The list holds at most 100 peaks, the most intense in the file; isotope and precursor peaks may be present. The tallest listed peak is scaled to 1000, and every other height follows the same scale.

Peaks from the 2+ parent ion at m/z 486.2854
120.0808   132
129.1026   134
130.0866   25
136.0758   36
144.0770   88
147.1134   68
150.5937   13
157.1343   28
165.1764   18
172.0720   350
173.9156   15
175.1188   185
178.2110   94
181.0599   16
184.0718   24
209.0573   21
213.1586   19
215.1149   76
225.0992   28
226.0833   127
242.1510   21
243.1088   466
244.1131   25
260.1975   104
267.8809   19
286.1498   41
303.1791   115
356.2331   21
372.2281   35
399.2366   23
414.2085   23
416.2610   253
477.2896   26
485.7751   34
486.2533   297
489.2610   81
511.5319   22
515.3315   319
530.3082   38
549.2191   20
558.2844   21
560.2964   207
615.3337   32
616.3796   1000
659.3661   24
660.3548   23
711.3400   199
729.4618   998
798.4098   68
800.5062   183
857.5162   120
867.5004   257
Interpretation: NGALTVLQR (99%)
PTMs: none
Formula: C41H74N14O13
Calculated monoisotopic mass: 970.5560 Da
Cleavages seen: 8 of 8
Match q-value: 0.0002
Neutral mass: 970.556 Da
Order not shown by the fragments: none
Assigned peaks:
- 616.3796: y5
- 729.4618: y6
- 243.1088: b3
- 172.0720: b2
- 515.3315: y4
- 416.2610: y3
- 175.1188: y1
- 800.5062: y7
- 226.0833: b3-NH3
- 857.5162: y8
- 303.1791: y2
- 144.0770: a2
- 215.1149: a3
- 286.1498: y2-NH3
- 225.0992: b3-H2O
- 244.1131: b3 M+1
- 399.2366: y3-NH3
- 242.1510: internal LQ
- 356.2331: y6-H2O 2+
- 213.1586: internal VL

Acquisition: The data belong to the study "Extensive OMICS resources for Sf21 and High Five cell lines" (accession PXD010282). Organisms in this study: Spodoptera frugiperda and Trichoplusia ni. The proteins were cleaved with trypsin. Multiply charged fragments may be listed at their singly charged m/z, since the data were charge-deconvoluted.